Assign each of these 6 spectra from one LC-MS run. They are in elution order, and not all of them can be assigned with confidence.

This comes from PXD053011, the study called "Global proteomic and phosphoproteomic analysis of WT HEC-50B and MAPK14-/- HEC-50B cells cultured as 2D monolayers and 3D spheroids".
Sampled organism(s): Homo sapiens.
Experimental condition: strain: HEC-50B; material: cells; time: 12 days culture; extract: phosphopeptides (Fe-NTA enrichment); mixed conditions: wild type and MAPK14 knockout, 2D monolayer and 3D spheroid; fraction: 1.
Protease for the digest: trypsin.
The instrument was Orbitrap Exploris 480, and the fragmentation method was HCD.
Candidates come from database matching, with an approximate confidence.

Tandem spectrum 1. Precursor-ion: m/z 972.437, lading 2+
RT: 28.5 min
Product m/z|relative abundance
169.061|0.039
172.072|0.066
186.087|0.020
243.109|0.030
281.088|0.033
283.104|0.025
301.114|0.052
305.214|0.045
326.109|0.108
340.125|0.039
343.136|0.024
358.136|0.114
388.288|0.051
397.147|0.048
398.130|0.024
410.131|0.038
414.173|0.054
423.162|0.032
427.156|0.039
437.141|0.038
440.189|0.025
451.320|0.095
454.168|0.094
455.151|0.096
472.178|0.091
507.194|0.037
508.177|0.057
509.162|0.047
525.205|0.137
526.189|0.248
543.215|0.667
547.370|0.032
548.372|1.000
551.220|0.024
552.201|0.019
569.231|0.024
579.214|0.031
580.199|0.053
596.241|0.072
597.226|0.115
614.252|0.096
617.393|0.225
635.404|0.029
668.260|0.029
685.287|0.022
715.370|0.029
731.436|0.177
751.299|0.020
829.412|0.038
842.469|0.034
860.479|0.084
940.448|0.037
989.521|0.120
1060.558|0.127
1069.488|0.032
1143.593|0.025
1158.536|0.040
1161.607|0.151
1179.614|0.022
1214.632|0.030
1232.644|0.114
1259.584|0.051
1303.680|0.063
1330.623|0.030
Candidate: [Acetyl]-SGNGNAAATAEENS[Phospho]PK[TMTpro]
P(correct): 99%
Elemental formula: C69[13C]7H124N21[15N]2O34P
Annotation:
169.061	b2-H2O
172.072	internal GN
186.087	internal NA
243.109	internal GNA
283.104	b3-H2O
301.114	b3
305.214	whole tag
340.125	b4-H2O
343.136	internal GNGN
358.136	b4
451.320	y1
454.168	b5-H2O
455.151	b5-NH3
472.178	b5
525.205	b6-H2O
526.189	b6-NH3
543.215	b6
548.372	y2
596.241	b7-H2O
597.226	b7-NH3
614.252	b7
617.393	y3-H3PO4
668.260	b8-NH3
685.287	b8
715.370	y3
731.436	y4-H3PO4
829.412	y4
860.479	y5-H3PO4
940.448	y5-H2O
989.521	y6-H3PO4
1060.558	y7-H3PO4
1069.488	y6-H2O
1158.536	y7
1161.607	y8-H3PO4
1232.644	y9-H3PO4
1259.584	y8
1303.680	y10-H3PO4
1330.623	y9

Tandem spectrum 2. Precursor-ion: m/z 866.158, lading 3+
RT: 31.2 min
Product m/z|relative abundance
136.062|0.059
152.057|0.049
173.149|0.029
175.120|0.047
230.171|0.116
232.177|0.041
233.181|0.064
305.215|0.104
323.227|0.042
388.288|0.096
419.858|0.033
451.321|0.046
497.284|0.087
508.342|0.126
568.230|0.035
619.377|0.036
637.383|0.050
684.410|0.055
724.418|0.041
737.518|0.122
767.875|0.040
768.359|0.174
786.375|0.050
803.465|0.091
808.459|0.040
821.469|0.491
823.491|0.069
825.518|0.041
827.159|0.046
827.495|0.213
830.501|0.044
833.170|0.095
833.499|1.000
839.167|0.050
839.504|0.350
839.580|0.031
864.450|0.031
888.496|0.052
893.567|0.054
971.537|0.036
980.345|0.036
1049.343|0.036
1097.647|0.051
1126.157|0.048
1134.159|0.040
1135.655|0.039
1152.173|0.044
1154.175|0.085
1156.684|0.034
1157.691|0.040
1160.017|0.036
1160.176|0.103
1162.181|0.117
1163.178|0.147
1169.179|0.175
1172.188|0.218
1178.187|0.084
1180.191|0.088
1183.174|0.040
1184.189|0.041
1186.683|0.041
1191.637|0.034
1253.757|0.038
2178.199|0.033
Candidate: [TMTpro]-K[TMTpro]SS[Phospho]THNK[TMTpro]PSEGK[TMTpro]
P(correct): 65%
Alternative assignments: [TMTpro]-K[TMTpro]S[Phospho]STHNK[TMTpro]PSEGK[TMTpro] (confidence 20%); [TMTpro]-K[TMTpro]SST[Phospho]HNK[TMTpro]PSEGK[TMTpro] (confidence 10%)
Annotation for the leading candidate:
305.215	whole tag
451.321	y1
508.342	y2
619.377	y3-H2O
637.383	y3
684.410	y7 2+
724.418	y4
737.518	b1
803.465	y9 2+
821.469	y5
833.499	prec-H3PO4 3+
888.496	b7 2+
893.567	b3-H3PO4
971.537	b9-H2O 2+

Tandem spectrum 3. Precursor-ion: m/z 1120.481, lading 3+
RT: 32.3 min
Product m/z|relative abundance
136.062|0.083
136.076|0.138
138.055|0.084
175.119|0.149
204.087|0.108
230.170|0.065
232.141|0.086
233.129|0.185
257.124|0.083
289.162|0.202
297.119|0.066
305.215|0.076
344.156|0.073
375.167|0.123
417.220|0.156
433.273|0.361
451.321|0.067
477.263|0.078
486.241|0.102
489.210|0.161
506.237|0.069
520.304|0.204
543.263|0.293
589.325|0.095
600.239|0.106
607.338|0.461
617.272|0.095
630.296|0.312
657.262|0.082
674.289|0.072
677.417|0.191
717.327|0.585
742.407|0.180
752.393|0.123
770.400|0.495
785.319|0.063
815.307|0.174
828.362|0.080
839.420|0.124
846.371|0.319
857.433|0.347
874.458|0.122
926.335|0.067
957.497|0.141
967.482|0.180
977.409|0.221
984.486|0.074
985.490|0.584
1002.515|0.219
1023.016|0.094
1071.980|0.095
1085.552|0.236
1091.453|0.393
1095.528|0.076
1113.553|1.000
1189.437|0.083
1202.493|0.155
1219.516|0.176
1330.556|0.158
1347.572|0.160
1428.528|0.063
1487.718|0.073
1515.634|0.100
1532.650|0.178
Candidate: [TMTpro]-QSSYSQQPYNNQGQQQNMESSGS[Phospho]QGGR
P(correct): 99%
Elemental formula: C125[13C]7H205N42[15N]2O55PS
Annotation:
136.076	imm. Y
175.119	y1
232.141	y2
257.124	internal QQ
289.162	y3
305.215	whole tag
344.156	internal SQQ
375.167	internal PYN
417.220	y4
433.273	b1
486.241	y5-H3PO4
489.210	y10-H3PO4 2+
520.304	b2
543.263	y6-H3PO4
589.325	b3-H2O
607.338	b3
617.272	internal PYNNQ
630.296	y7-H3PO4
674.289	y13-H3PO4 2+
717.327	y8-H3PO4
742.407	a4
752.393	b4-H2O
770.400	b4
815.307	y8
839.420	b5-H2O
846.371	y9-H3PO4
857.433	b5
926.335	y9-H2O
957.497	a6
967.482	b6-H2O
977.409	y10-H3PO4
985.490	b6
1085.552	a7
1091.453	y11-H3PO4
1113.553	b7
1189.437	y11
1219.516	y12-H3PO4
1347.572	y13-H3PO4
1428.528	y13-NH3
1487.718	b10
1532.650	y15-H3PO4

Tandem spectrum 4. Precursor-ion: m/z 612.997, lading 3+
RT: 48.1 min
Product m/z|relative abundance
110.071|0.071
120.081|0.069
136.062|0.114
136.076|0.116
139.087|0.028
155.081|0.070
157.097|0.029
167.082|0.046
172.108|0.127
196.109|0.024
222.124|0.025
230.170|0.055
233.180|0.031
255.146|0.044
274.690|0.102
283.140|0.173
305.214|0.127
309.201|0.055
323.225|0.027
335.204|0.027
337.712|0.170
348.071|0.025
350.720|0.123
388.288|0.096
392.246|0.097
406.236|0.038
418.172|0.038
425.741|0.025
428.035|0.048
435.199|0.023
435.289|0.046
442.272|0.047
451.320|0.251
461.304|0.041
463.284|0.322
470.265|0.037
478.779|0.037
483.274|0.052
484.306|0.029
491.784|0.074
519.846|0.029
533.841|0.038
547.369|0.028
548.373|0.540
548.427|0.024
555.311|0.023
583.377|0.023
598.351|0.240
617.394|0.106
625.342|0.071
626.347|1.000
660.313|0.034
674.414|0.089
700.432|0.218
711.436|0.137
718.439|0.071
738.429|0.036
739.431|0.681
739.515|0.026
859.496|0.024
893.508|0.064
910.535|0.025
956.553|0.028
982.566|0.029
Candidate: [TMTpro]-SAYLPGQTS[Phospho]PK[TMTpro]
P(correct): 98%
Elemental formula: C67[13C]14H132N15[15N]4O26P
Annotation:
136.076	imm. Y
155.081	internal PG
274.690	y2 2+
283.140	internal PGQ
305.214	whole tag
309.201	y3-H3PO4 2+
392.246	b1
435.289	a2
451.320	y1
463.284	b2
548.373	y2
598.351	a3
617.394	y3-H3PO4
626.347	b3
711.436	a4
718.439	y4-H3PO4
739.431	b4
893.508	b6

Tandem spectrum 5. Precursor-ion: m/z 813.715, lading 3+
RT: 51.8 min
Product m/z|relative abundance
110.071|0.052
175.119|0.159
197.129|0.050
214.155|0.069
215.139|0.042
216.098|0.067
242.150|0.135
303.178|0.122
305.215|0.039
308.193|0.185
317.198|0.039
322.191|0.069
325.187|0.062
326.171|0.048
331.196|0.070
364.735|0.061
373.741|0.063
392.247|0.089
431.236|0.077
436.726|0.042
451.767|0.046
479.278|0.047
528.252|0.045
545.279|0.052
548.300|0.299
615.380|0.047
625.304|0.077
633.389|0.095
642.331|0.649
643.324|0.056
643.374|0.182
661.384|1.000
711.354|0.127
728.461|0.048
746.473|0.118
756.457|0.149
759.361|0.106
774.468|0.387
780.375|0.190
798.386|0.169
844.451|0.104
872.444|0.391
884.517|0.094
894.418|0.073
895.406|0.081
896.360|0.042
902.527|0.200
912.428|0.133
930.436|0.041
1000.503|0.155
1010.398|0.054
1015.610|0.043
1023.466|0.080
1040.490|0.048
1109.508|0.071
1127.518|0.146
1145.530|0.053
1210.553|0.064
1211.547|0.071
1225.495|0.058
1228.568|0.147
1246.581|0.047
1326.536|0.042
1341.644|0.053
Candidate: [TMTpro]-SSS[Phospho]LIQLTSQNSS[Phospho]PNQQR
P(correct): 95%
Elemental formula: C87[13C]7H162N28[15N]2O41P2
Annotation:
175.119	y1
197.129	internal LT-H2O
214.155	internal IQ-CO
215.139	internal LT
216.098	internal SQ
242.150	internal IQ
303.178	y2
305.215	whole tag
392.247	b1
431.236	y3
479.278	b2
528.252	y4-NH3
545.279	y4
548.300	b3-H3PO4
625.304	y5-NH3
642.331	y5
661.384	b4-H3PO4
711.354	y6-H3PO4
759.361	b4
774.468	b5-H3PO4
798.386	y7-H3PO4
844.451	a5
872.444	b5
896.360	y7
902.527	b6-H3PO4
912.428	y8-H3PO4
1000.503	b6
1010.398	y8
1015.610	b7-H3PO4
1040.490	y9-H3PO4
1127.518	y10-H3PO4
1225.495	y10
1228.568	y11-H3PO4
1326.536	y11
1341.644	y12-H3PO4

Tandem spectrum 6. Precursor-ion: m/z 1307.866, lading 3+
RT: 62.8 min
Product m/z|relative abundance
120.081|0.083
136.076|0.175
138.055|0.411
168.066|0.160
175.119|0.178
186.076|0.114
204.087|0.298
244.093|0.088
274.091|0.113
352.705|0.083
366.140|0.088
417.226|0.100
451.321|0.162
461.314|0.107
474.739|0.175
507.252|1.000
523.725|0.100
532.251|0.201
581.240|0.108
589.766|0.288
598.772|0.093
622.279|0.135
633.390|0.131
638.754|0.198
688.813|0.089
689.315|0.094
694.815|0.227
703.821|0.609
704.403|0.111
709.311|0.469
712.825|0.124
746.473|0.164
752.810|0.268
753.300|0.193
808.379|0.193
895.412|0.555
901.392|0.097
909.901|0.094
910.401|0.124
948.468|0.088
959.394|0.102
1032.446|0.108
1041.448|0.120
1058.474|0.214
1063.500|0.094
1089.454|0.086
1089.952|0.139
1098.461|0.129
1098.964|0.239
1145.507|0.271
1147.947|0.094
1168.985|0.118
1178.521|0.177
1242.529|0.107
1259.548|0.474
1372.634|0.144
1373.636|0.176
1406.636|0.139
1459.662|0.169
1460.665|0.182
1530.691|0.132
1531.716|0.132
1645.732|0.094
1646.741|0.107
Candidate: [TMTpro]-RSSS[Phospho]EDDDLDVES[Phospho]DFDDASINSYSVSDGSTSR
P(correct): 50%
Alternative assignments: [TMTpro]-RSS[Phospho]SEDDDLDVES[Phospho]DFDDASINSYSVSDGSTSR (confidence 25%); [TMTpro]-RS[Phospho]SSEDDDLDVES[Phospho]DFDDASINSYSVSDGSTSR (confidence 20%)
Annotation for the leading candidate:
120.081	imm. F
136.076	imm. Y
175.119	y1
352.705	b4-H3PO4 2+
417.226	b5-H3PO4 2+
461.314	b1
474.739	b6-H3PO4 2+
507.252	y5
523.725	b6 2+
532.251	b7-H3PO4 2+
581.240	b7 2+
589.766	b8-H3PO4 2+
622.279	y6
638.754	b8 2+
703.821	b10-H3PO4 2+
704.403	b4-H3PO4
709.311	y7
752.810	b10 2+
808.379	y8
895.412	y9
948.468	b6-H3PO4
1041.448	y10-NH3
1058.474	y10
1063.500	b7-H3PO4
1145.507	y11
1178.521	b8-H3PO4
1242.529	y12-NH3
1259.548	y12
1372.634	y13
1373.636	y13 M+1
1406.636	b10-H3PO4
1459.662	y14
1460.665	y14 M+1
1530.691	y15
1645.732	y16
1646.741	y16 M+1